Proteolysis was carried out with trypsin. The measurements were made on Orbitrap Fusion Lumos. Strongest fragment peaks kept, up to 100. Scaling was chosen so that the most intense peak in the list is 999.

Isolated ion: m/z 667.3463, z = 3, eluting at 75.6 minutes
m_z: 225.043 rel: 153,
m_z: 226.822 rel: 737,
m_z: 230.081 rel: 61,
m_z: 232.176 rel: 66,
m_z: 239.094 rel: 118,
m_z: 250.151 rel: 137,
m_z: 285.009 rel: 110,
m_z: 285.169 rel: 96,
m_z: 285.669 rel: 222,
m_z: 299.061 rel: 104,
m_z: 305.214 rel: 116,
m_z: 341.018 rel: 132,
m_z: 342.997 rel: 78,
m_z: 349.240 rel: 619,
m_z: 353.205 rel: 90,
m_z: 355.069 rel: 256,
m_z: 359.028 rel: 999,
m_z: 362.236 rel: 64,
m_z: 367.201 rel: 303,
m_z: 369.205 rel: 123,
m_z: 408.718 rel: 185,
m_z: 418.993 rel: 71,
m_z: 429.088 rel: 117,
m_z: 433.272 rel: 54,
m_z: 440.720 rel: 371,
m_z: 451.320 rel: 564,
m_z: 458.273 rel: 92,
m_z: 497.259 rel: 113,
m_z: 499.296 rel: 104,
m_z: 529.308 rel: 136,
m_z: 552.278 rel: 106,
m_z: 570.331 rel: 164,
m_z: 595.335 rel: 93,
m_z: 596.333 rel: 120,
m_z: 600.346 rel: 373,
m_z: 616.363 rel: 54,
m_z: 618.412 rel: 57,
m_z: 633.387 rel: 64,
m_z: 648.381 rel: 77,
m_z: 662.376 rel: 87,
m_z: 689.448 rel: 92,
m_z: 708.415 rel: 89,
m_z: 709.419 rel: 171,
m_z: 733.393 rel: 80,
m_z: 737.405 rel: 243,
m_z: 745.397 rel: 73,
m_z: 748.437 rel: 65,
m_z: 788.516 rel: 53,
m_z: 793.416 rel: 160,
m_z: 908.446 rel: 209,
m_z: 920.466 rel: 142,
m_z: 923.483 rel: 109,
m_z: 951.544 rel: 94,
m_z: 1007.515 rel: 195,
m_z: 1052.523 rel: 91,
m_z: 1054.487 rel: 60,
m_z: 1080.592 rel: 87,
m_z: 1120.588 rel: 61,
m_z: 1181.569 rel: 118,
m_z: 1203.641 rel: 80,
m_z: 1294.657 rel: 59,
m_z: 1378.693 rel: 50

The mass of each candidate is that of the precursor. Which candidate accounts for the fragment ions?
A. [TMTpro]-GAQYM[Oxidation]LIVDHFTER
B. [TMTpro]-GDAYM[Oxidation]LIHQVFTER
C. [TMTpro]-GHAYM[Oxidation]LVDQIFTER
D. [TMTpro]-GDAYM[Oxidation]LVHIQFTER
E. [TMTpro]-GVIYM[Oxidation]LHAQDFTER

C: [TMTpro]-GHAYM[Oxidation]LVDQIFTER. Totals of matched b and y ions: 3 for A, 2 for B, 14 for C, 3 for D and 2 for E.

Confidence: secure, 99%
Peak annotations: {"440.720": "b5++", "367.201": "b4++", "285.669": "b3++", "908.446": "y7", "1007.515": "y8", "570.331": "b3", "793.416": "y6", "250.151": "b2++", "305.214": "tag ion", "497.259": "b6++", "552.278": "y4", "499.296": "b2", "733.393": "b4", "1203.641": "y10-CH4SO", "362.236": "b1", "1120.588": "y9"}